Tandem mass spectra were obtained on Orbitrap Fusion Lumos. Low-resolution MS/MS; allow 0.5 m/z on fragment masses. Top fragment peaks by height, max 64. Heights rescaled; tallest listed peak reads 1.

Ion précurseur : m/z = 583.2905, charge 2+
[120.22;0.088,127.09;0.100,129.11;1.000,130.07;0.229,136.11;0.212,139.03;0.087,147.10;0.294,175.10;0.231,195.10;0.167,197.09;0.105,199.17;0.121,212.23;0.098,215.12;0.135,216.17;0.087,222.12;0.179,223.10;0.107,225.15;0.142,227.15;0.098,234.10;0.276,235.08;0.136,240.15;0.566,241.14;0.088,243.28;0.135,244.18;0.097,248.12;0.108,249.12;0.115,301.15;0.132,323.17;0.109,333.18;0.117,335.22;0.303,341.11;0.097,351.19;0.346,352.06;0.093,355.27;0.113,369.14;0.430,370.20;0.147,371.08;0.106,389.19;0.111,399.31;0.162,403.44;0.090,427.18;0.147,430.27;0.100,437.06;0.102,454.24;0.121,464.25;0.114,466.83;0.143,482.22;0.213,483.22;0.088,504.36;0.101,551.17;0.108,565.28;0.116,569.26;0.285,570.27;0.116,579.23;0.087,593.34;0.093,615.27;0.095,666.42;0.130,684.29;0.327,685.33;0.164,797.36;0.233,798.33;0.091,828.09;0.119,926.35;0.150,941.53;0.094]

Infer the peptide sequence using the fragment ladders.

The precursor ion (m/z 583.2905, charge 2+) has a neutral mass of 1164.566 Da.

y series from the C-terminal end, starting value H2O + H+ (19.018):
y1 147.10: +128.08 = K/Q
y2 234.10: +87.00 = S
y3 335.22: +101.12 = T
y ion 569.26: +234.04 = a stretch of undetermined residues
y ion 684.29: +115.03 = D
y ion 797.36: +113.07 = L/I
y ion 926.35: +128.99 = E
Delta (MH+ - last y): 239.22 = a stretch of undetermined residues

Here is the b series, read from the N-terminus and starting from a proton (1.007):
b ion 240.15: +239.14 = a stretch of undetermined residues
b ion 369.14: +128.99 = E

From these steps alone: <239.14>ELD<234.04>TS(K/Q). Read L as L or I.

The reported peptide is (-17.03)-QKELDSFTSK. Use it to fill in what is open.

239.14 Da is (-17.03)-QK, whose residues add up to 239.127.
234.04 Da is SF, whose residues add up to 234.100.
Calculated mass 1164.566 Da; observed 1164.566 Da.

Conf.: very strong, 99%
Marked peaks:
y1 147.10
y2 234.10
y3 335.22
y5 569.26
y6 684.29
y7 797.36
y7++ 399.31
y8 926.35
b2 240.15
b3 369.14
y1-H2O 129.11
b2-H2O 222.12
b3-H2O 351.19
b5-H2O 579.23
a3 341.11
a4 454.24
b4-H2O or y4-H2O 464.25
y4 or b4 482.22
b3 isotope 370.20
y5 isotope 570.27
y6 isotope 685.33
y7 isotope 798.33